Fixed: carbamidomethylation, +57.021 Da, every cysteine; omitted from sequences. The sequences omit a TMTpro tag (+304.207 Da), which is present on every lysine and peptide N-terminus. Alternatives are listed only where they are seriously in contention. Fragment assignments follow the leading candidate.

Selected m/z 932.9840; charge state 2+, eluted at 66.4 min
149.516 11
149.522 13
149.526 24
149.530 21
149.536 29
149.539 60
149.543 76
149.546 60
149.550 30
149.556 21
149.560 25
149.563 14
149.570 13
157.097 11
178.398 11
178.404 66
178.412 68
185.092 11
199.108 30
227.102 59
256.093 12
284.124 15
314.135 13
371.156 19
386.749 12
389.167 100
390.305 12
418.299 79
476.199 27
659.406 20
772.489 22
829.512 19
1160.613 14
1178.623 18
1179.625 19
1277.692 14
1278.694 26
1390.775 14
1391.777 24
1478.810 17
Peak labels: 389.167 = y4; 476.199 = y5; 418.299 = b1; 659.406 = b4; 772.489 = b5; 829.512 = b6; 371.156 = y4-H2O; 390.305 = a1; 284.124 = internal PEG; 314.135 = internal SPE
Ranking:
#1 LPSGLGCSTVLSPEGS, good, 90%
Modified residues: only the fixed ones; Molecular formula: C73[13C]7H134N18[15N]2O28S; Calculated monoisotopic mass: 1863.9573 Da; Matched intensity: 28%; Bond coverage: 6 of 15; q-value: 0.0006; From protein: Bifunctional phosphoribosylaminoimidazole carboxylase/phosphoribosylaminoimidazole succinocarboxamide synthetase (PAICS, P22234); Taxon: Homo sapiens; Measured neutral mass: 1863.953 Da; Termini: one end was not made by the enzyme; Residues the ladder does not order: P2-G4, C7-L11, P13-S16

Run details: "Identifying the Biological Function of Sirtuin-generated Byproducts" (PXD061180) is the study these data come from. The sample was prepared from Homo sapiens. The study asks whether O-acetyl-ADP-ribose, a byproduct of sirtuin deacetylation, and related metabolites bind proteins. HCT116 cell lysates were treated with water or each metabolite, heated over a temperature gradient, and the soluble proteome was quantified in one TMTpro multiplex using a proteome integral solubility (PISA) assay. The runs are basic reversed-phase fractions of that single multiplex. Experimental condition: strain: HCT116; material: cell lysate; extract: soluble fraction after 48-58 °C heat gradient; multiplexed treatments: water control, O-acetyl-ADP-ribose, ADP-ribose, nicotinamide, NAD, AMP (1 mM each). Digestion of the proteins employed trypsin. Instrument = Orbitrap Fusion Lumos; fragmentation = HCD.